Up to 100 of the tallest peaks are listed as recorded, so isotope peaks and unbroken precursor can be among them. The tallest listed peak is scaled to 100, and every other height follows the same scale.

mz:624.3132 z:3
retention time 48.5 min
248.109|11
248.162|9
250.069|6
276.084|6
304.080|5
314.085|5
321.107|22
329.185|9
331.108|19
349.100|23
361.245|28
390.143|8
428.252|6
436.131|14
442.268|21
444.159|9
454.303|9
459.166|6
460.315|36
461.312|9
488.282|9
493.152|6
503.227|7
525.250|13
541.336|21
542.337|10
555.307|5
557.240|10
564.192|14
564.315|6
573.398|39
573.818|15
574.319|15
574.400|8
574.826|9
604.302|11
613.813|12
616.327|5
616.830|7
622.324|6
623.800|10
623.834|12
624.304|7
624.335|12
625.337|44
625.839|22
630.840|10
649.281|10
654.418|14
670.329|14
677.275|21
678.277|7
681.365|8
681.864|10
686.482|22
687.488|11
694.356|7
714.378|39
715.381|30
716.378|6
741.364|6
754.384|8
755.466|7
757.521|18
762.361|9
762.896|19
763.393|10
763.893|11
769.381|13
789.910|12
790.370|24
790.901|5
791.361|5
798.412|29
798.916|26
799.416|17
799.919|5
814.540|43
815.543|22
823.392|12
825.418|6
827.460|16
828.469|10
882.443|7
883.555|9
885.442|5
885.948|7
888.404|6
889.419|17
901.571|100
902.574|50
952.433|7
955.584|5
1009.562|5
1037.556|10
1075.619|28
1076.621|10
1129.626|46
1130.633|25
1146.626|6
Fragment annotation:
* 488.282 = y4
* 714.378 = y6 +PE
* 827.460 = y7 +L
* 1009.562 = y9 +T[Dehydrated]V
* 1146.626 = y10 +H
* 573.818 = y10(2+)
* 630.840 = y11(2+) +N
* 681.365 = y12(2+) +T
* 762.896 = y13(2+) +Y
* 798.412 = y14(2+) +A
* 885.442 = y15(2+) +C[Propionamide]
* 622.324 = y11-17(2+)
* 754.384 = y13-17(2+)
* 789.910 = y14-17(2+)
* 248.109 = a2
* 624.304 = parent(3+)
* 574.319 = y10(2+) 13C
* 574.826 = y10(2+) 13C2
* 681.864 = y12(2+) 13C
* 715.381 = y6 13C
* 716.378 = y6 13C2
* 763.393 = y13(2+) 13C
* 763.893 = y13(2+) 13C2
* 798.916 = y14(2+) 13C
* 799.416 = y14(2+) 13C2
* 799.919 = y14(2+) 13C3
* 828.469 = y7 13C
* 885.948 = y15(2+) 13C
Suggested sequence: TC[Propionamide]AYTNHT[Dehydrated]VLPEALER
Est. probability: 85%
Mods: propionamide on C2 and dehydration on T8
Monoisotopic mass: 1869.9043 Da
Explained intensity: 24%
Order not fixed by the main ion series: T8-V9, P11-E12, A13-R16

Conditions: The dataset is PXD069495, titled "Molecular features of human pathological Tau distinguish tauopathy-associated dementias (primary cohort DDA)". The sample analysed here came from Homo sapiens. Digestion was done with trypsin. Analysis was carried out on timsTOF Pro.